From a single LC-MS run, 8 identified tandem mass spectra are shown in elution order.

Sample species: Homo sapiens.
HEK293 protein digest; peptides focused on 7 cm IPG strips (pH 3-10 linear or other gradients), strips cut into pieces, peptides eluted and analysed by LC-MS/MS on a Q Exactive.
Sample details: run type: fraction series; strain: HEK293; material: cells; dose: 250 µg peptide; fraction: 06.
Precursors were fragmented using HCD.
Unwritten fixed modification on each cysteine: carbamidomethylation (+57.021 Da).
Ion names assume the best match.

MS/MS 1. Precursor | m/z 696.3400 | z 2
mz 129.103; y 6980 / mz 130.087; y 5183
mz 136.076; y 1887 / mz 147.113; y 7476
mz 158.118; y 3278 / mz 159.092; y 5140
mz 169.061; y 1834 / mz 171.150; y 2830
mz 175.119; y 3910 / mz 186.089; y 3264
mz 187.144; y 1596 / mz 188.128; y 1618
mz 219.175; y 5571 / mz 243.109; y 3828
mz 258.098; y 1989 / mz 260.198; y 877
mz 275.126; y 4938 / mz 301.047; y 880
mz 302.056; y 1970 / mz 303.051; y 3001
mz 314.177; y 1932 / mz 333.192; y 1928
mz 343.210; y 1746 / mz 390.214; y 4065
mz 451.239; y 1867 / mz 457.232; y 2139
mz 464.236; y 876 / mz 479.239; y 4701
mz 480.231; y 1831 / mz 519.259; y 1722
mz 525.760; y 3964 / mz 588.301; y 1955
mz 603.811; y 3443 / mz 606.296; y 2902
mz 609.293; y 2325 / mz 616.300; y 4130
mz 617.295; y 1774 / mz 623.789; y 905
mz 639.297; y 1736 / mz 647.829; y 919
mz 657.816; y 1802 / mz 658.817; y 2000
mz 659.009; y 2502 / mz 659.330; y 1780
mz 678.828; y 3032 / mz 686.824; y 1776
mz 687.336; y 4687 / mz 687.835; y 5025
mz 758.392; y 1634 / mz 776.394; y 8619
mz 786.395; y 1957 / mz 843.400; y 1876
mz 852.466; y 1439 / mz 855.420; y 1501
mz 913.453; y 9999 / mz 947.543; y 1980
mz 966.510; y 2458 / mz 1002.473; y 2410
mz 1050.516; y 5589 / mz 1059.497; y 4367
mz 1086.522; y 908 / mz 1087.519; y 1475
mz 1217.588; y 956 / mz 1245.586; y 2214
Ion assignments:
147.113  y1
333.192  y2
390.214  y3
519.259  y4
606.296  y5
776.394  y7
913.453  y8
457.232  y8 2+
1050.516  y9
525.760  y9 2+
603.811  y11 2+
186.089  b2
243.109  b3
479.239  b5
616.300  b6
786.395  b8
1002.473  b10
1059.497  b11
1245.586  b12
129.103  y1-H2O
130.087  y1-NH3
758.392  y7-H2O
659.330  y12-NH3 2+
169.061  b2-NH3
855.420  b9-H2O
451.239  a5
588.301  a6
1217.588  a12
687.336  precursor-H2O 2+
687.835  precursor-NH3 2+
275.126  HH internal
159.092  Imm-W
Proposed peptide: GQGVHHGLSEGWK
Conf.: fairly confident, 90%
Next best: none
Calculated mass: 1390.6742 Da
Organism: Homo sapiens

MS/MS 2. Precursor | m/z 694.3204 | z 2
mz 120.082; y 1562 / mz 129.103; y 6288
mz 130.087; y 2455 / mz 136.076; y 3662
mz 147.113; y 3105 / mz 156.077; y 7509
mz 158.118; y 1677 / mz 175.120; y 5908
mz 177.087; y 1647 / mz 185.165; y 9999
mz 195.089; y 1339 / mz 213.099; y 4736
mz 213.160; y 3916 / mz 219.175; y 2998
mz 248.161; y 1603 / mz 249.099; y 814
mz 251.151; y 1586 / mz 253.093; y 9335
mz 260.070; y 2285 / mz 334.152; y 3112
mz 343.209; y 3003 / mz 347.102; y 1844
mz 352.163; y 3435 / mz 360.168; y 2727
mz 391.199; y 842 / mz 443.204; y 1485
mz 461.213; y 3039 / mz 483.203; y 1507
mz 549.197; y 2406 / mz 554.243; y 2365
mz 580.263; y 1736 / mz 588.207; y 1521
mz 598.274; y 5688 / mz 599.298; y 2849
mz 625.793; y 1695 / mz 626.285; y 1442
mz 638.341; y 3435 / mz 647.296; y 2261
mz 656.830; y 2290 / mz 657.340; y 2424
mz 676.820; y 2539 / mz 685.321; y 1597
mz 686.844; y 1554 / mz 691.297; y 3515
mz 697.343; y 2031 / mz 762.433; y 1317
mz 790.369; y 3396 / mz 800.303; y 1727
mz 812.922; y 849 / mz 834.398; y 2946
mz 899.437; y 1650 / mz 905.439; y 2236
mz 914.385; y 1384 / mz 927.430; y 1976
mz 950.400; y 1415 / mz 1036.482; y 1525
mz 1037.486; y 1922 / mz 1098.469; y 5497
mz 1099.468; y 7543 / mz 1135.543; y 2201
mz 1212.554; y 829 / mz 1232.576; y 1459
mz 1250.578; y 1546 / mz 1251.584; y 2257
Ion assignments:
156.077  y1
213.099  y2
360.168  y3
461.213  y4
598.274  y5
697.343  y6
834.398  y7
905.439  y8
1036.482  y9
1135.543  y10
1250.578  y11
625.793  y11 2+
253.093  b2
352.163  b3
483.203  b4
554.243  b5
691.297  b6
790.369  b7
927.430  b8
1232.576  b11
195.089  y2-H2O
443.204  y4-H2O
580.263  y5-H2O
334.152  b3-H2O
899.437  a8
685.321  precursor-H2O 2+
120.082  Imm-F
1037.486  y9 M+1
1251.584  y11 M+1
Proposed peptide: HDVMAHVHTFGH
Conf.: confident, 99%
Next best: none
Calculated mass: 1386.6251 Da
Organism: Homo sapiens

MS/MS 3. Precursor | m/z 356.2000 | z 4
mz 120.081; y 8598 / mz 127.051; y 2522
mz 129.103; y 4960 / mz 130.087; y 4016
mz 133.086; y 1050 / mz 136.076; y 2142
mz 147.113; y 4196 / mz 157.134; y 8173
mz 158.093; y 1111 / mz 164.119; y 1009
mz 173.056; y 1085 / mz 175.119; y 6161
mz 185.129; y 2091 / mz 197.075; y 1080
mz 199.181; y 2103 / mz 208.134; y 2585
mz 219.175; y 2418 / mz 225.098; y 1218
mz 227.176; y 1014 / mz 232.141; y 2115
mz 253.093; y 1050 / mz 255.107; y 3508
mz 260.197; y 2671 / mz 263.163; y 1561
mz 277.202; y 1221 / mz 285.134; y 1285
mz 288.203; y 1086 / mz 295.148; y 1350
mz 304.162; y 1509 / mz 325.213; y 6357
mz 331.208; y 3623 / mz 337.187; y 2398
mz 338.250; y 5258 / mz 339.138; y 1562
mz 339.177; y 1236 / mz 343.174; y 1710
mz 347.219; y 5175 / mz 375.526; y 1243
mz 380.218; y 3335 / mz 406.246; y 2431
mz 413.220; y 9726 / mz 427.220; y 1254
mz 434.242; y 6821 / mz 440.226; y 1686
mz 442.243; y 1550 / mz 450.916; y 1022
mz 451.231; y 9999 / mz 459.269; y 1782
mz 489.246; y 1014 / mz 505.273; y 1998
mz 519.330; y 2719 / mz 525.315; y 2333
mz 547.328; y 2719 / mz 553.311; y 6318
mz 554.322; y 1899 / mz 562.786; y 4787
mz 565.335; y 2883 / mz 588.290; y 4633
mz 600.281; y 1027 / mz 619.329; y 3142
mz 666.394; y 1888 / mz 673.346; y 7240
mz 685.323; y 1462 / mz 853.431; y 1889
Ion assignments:
175.119  y1
304.162  y2
451.231  y3
588.290  y4
343.174  y5 2+
853.431  y7
427.220  y7 2+
505.273  y8 2+
337.187  y8 3+
562.786  y9 2+
375.526  y9 3+
619.329  y10 2+
413.220  y10 3+
450.916  y11 3+
185.129  b2
666.394  b6
158.093  y1-NH3
157.134  a2
440.226  DRPA internal
120.081  Imm-F
Proposed peptide: ALIDRPAPHFER
Conf.: fairly confident, 90%
Next best: none
Calculated mass: 1420.7575 Da
Organism: Homo sapiens

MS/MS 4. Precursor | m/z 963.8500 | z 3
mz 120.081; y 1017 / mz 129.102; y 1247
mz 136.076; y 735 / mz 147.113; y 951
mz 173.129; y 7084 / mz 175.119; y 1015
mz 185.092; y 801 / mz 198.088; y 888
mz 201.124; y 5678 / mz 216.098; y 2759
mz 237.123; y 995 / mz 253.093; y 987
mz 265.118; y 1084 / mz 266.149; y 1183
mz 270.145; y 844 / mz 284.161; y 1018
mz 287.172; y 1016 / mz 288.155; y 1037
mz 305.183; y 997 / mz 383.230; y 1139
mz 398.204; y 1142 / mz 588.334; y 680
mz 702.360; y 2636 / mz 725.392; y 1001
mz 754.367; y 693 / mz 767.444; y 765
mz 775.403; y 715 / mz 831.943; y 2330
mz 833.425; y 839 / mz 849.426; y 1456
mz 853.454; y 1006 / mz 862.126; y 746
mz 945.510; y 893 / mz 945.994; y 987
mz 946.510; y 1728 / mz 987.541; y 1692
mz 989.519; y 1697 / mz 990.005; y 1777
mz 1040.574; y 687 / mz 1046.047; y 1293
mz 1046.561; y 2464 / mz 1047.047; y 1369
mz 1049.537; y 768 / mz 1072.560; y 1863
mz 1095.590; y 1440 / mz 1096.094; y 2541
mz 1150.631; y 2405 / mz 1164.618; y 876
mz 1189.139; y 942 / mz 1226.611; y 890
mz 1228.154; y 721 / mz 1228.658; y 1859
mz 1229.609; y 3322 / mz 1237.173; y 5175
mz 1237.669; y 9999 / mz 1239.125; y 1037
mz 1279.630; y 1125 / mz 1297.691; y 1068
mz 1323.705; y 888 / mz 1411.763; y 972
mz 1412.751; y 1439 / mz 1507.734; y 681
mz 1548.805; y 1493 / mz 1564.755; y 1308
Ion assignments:
147.113  y1
588.334  y5
725.392  y6
853.454  y7
1150.631  y10
1297.691  y11
1548.805  y13
945.994  y17 2+
989.519  y18 2+
1046.047  y19 2+
1095.590  y20 2+
1237.173  y23 2+
201.124  b2
288.155  b3
1279.630  b24 2+
129.102  y1-H2O
1228.154  y23-H2O 2+
1228.658  y23-NH3 2+
270.145  b3-H2O
398.204  b4-H2O
1323.705  b14-NH3
173.129  a2
266.149  PSV-H2O internal
284.161  PSV internal
383.230  PSVV internal
120.081  Imm-F
1096.094  y20 2+ M+1
1237.669  y23 2+ M+1
Proposed peptide: SLSQPSVVLSGTAIHNFPTVQHQELAK picked at isotope +1
Conf.: fairly confident, 90%
Next best: none
Calculated mass: 2887.5192 Da
Organism: Homo sapiens
Further peaks fit a co-eluting peptide: TYVGPMTESLFPGYHTK [z=2] - b2 265.118, y6 702.360, y7 849.426, y9 1049.537, y13 1507.734, y14 1564.755

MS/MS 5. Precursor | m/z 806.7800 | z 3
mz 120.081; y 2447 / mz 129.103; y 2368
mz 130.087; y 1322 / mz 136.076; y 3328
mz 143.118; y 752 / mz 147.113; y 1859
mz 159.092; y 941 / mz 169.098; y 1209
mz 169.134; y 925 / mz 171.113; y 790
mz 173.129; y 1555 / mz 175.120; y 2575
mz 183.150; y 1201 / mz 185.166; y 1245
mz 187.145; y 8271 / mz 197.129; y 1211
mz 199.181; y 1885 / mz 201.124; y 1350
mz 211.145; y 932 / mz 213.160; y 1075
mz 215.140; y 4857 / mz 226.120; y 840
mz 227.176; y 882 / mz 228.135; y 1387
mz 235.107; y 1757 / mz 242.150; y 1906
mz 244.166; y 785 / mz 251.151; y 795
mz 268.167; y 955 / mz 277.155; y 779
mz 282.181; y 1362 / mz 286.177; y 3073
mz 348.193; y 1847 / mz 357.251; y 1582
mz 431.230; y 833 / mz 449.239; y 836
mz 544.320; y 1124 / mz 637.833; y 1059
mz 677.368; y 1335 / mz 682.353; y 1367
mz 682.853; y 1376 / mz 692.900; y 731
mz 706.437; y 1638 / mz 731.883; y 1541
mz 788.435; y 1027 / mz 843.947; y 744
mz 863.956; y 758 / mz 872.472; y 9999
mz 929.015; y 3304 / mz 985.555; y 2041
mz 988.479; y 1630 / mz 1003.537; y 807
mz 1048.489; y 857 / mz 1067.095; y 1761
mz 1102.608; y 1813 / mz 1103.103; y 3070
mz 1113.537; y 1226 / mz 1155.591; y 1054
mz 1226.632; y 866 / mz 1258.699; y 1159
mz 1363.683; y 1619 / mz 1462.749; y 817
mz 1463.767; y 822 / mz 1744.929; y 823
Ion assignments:
1113.537  y9
1226.632  y10
1363.683  y11
682.353  y11 2+
1462.749  y12
731.883  y12 2+
788.435  y13 2+
872.472  y15 2+
929.015  y16 2+
985.555  y17 2+
1067.095  y18 2+
1102.608  y19 2+
215.140  b2
286.177  b3
449.239  b4
863.956  y15-NH3 2+
197.129  b2-H2O
268.167  b3-H2O
431.230  b4-H2O
544.320  b5-H2O
187.145  a2
169.098  PA internal
183.150  LP-CO internal
185.166  IV-CO internal
199.181  LL-CO internal
211.145  LP internal
213.160  IV internal
226.120  QP internal
227.176  LL internal
228.135  IN internal
235.107  AY internal
251.151  HI internal
277.155  YL internal
282.181  LPA internal
348.193  LAY internal
136.076  Imm-Y
682.853  y11 2+ M+1
1103.103  y19 2+ M+1
Proposed peptide: TLAYLLPAIVHINHQPYLERG
Conf.: confident, 99%
Next best: none
Calculated mass: 2417.3219 Da
Organism: Homo sapiens

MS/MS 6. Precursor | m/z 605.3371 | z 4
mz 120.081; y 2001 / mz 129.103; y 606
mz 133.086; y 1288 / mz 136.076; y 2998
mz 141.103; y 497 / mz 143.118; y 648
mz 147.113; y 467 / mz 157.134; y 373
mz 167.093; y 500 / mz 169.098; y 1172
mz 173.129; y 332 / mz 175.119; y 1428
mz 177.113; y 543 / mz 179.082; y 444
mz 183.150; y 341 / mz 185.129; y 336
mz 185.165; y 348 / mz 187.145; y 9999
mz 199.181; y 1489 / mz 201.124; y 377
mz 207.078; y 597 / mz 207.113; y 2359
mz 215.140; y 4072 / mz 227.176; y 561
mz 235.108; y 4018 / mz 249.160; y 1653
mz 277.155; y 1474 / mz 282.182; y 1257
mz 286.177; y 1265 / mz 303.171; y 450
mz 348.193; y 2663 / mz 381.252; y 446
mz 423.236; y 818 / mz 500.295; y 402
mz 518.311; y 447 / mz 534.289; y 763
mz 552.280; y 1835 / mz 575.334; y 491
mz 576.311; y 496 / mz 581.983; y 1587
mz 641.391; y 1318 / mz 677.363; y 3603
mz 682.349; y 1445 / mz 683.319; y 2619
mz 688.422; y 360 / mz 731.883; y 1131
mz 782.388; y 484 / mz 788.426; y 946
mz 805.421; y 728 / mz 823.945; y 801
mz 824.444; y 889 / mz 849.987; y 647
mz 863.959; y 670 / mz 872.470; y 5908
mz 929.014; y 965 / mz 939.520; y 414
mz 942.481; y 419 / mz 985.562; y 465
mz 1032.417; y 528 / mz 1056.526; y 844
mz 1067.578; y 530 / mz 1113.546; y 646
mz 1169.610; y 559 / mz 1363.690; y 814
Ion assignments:
1113.546  y9
1363.690  y11
682.349  y11 2+
731.883  y12 2+
788.426  y13 2+
823.945  y14 2+
872.470  y15 2+
581.983  y15 3+
929.014  y16 2+
985.562  y17 2+
215.140  b2
286.177  b3
863.959  y15-NH3 2+
187.145  a2
141.103  PA-CO internal
157.134  LA-CO internal
169.098  PA internal
185.129  LA internal
199.181  LL-CO internal
207.113  AY-CO internal
227.176  LL internal
235.108  AY internal
249.160  YL-CO internal
277.155  YL internal
282.182  LPA internal
348.193  LAY internal
381.252  PAIV internal
518.311  PAIVH internal
136.076  Imm-Y
824.444  y14 2+ M+1
Proposed peptide: TLAYLLPAIVHINHQPYLERG
Conf.: confident, 99%
Next best: none
Calculated mass: 2417.3219 Da
Organism: Homo sapiens

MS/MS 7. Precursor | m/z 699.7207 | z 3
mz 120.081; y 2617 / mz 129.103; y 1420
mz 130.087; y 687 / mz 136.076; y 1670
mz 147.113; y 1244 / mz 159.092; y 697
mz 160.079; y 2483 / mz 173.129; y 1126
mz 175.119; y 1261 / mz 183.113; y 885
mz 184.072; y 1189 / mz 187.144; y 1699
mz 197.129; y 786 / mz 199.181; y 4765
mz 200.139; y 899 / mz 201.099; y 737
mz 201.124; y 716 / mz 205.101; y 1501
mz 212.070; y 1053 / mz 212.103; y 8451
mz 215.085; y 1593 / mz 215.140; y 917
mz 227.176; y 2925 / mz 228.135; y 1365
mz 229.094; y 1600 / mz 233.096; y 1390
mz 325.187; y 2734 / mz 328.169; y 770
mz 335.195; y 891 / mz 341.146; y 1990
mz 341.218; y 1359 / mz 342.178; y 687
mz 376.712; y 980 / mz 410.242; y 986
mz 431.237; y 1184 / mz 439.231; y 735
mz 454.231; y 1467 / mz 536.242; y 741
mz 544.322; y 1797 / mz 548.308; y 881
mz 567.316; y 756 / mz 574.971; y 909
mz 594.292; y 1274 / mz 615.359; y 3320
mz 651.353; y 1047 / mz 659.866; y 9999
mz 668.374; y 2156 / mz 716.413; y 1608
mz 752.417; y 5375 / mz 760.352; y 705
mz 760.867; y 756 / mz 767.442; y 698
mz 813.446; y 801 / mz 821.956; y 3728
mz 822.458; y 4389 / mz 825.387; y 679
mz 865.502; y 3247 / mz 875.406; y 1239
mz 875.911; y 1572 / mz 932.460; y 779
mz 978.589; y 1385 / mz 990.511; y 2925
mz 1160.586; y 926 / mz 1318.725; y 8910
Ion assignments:
175.119  y1
431.237  y4
544.322  y5
615.359  y6
752.417  y7
376.712  y7 2+
865.502  y8
978.589  y9
1318.725  y12
659.866  y12 2+
716.413  y13 2+
821.956  y15 2+
227.176  b2
341.218  b3
651.353  y12-NH3 2+
813.446  y15-NH3 2+
199.181  a2
200.139  LN-CO internal
201.099  NN-CO internal
212.103  NP internal
228.135  LN internal
229.094  NN internal
325.187  PNI internal
341.146  PNE internal
342.178  LNN internal
439.231  LNNP internal
454.231  IPNE internal
567.316  PNEII internal
822.458  y15 2+ M+1
Proposed peptide: ILNNPNIPNEIIHALQAGR
Conf.: confident, 99%
Next best: none
Calculated mass: 2096.1491 Da
Organism: Homo sapiens

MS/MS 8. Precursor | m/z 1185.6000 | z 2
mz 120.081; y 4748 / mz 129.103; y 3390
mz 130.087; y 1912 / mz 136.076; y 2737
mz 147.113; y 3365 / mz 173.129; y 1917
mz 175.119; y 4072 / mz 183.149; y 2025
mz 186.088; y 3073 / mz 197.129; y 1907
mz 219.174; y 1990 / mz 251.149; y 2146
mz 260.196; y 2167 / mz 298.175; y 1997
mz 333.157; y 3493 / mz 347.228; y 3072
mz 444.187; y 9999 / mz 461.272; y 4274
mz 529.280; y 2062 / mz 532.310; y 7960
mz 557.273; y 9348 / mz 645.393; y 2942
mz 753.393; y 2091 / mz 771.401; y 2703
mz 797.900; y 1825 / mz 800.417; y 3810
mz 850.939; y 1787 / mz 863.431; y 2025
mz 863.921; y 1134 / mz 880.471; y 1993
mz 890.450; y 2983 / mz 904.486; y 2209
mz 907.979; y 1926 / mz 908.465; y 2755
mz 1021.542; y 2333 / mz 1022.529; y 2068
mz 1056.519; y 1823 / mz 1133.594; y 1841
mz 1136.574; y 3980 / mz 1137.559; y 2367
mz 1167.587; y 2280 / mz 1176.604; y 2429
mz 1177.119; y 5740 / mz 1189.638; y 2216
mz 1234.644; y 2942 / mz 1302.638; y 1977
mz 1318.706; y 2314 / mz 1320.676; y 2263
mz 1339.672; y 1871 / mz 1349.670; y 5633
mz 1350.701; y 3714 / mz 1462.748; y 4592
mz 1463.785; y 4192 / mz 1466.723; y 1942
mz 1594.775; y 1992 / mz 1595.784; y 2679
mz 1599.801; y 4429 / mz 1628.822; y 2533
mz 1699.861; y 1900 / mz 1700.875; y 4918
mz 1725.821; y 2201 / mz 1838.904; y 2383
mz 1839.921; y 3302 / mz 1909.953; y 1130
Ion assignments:
147.113  y1
260.196  y2
347.228  y3
461.272  y4
532.310  y5
645.393  y6
904.486  y8
1133.594  y10
1234.644  y11
1349.670  y12
1462.748  y13
1599.801  y14
800.417  y14 2+
1700.875  y15
850.939  y15 2+
444.187  b4
557.273  b5
771.401  b7
908.465  b8
1021.542  b9
1136.574  b10
1466.723  b13
1594.775  b14
797.900  b14 2+
1725.821  b15
863.431  b15 2+
1838.904  b16
1909.953  b17
129.103  y1-H2O
130.087  y1-NH3
753.393  b7-H2O
890.450  b8-H2O
1320.676  b12-H2O
529.280  a5
880.471  a8
1176.604  precursor-H2O 2+
186.088  GQ internal
251.149  HL internal
333.157  FGQ internal
120.081  Imm-F
1595.784  b14 M+1
1839.921  b16 M+1
Proposed peptide: (pyro)-QFGQLLTHLDTTQQMIANSLK
Conf.: fairly confident, 90%
Next best: none
Calculated mass: 2369.2049 Da
Organism: Homo sapiens